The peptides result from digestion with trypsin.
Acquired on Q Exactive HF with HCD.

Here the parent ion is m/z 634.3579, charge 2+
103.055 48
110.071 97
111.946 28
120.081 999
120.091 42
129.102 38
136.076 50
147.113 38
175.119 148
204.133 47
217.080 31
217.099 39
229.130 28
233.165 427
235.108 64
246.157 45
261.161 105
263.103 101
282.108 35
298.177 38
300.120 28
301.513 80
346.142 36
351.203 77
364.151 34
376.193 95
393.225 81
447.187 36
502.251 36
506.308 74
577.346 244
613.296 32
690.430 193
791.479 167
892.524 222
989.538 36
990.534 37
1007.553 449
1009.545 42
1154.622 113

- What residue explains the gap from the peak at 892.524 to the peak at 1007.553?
  A difference of 115.029 is observed; it matches aspartate (D), residue mass 115.027.

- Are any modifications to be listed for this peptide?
  No modification to report.

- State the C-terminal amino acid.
  That is arginine (R).

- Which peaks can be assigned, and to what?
  175.119 y1 +R, 246.157 y2 +A, 393.225 y3 +F, 506.308 y4 +I, 577.346 y5 +A, 690.430 y6 +L, 791.479 y7 +T, 892.524 y8 +T, 1007.553 y9 +D, 1154.622 y10 +F, 261.161 b2 +IF, 229.130 y2-NH3, 989.538 y9-H2O, 990.534 y9-NH3, 233.165 a2, 235.108 int FD-CO, 263.103 int FD, 346.142 int FDT-H2O, 364.151 int FDT, 120.081 imm F

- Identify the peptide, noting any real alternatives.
  - IFDTTLAIFAR, 0.99

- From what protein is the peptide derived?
  Valine dehydrogenase (OGH68_17450, A0ABY6IAU2), residues 327 to 337.

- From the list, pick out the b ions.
  b2.

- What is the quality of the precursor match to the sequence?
  Referenced to the computed m/z of 634.3559, the error is +3.2 ppm.

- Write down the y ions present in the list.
  y1, y2, y3, y4, y5, y6, y7, y8, y9 and y10.